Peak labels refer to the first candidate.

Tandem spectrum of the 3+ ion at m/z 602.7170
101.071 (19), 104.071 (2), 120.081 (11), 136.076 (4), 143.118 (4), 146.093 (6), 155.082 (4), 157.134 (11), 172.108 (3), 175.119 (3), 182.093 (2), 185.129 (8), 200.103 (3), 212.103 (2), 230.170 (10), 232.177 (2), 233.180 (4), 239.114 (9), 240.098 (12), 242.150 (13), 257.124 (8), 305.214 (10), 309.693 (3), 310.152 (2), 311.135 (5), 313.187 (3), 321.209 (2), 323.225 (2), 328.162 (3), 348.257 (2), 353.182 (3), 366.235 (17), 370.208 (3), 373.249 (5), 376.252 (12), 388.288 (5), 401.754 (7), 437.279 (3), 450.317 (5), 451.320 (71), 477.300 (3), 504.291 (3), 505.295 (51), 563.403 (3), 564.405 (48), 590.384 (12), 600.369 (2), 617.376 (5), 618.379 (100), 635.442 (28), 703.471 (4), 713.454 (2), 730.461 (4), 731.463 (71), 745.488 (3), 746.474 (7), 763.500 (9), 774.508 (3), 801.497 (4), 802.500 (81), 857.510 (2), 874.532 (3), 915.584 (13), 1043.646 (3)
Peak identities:
y1 +K(tmtpro)	451.320
y2 +L	564.405
y3 +A	635.442
y4 +Q	763.500
b1 +(tmtpro)-A	376.252
b2 +E	505.295
b3 +I	618.379
b4 +L	731.463
b5 +A	802.500
b6 +L	915.584
b7 +Q	1043.646
y4-18	745.488
y4-17	746.474
y5-17	874.532
b3-18	600.369
b4-18	713.454
a1	348.257
a2	477.300
a3	590.384
a4	703.471
a5	774.508
LA-28 internal	157.134
QA-28 internal	172.108
LA internal	185.129
QA internal	200.103
LQ internal	242.150
QQ internal	257.124
ALQ internal	313.187
QQA internal	328.162
LQQ internal	370.208
immonium Q	101.071
intact tag	305.214
Best hit: (tmtpro)-AEILALQQALK(tmtpro) (confident)
Molecular formula: C70[13C]14H146N16[15N]4O22
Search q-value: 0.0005
Species: Homo sapiens
Neutral mass: 1805.129 Da
Residues whose order the peaks leave open: none

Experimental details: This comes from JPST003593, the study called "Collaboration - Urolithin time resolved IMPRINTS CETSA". Organism: Homo sapiens. Sample conditions: strain: HEK293; material: cells; fraction: 18. Peptides were produced with trypsin as the protease. Spectra from Q Exactive, fragmentation method HCD.